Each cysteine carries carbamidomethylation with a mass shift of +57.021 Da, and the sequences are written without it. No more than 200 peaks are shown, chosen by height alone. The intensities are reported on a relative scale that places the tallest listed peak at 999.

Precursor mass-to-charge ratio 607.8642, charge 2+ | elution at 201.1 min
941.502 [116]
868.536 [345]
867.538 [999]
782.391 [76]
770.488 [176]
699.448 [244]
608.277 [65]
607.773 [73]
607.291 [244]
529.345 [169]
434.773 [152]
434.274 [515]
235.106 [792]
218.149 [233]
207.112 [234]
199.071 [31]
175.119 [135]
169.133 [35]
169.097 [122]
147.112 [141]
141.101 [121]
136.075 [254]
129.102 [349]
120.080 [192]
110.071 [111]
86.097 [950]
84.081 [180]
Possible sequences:
* YALPAGIAALVR - confident, 99%
Calculated monoisotopic mass: 1213.7183 Da
Precursor mass error: -3.7 ppm
Bond coverage: 6 of 11
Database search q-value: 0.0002
Protein match: Restriction endonuclease type IV Mrr domain-containing protein (PP_1921, Q88LL0)
Position in protein: 348-359
Measured neutral mass: 1213.714 Da
Peak labels: 86.10 imm L/I, 136.08 imm Y, 141.10 int. PA-CO, 169.10 int. PA, 175.12 y1, 207.11 a2, 235.11 b2, 434.27 y9^2+, 434.77 y9^2+ M+1, 529.35 y5, 699.45 y7, 770.49 y8, 867.54 y9, 868.54 y9 M+1

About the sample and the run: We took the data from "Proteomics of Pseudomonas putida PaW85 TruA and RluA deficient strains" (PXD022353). Source species: Pseudomonas putida KT2440. Experimental condition: strain: PaW85 (KT2440 isogenic); material: whole cells; genotype: rluA deletion; medium: M9 glucose + casamino acids; time: mid-log phase. The protease used was trypsin. Data were collected on LTQ Orbitrap XL.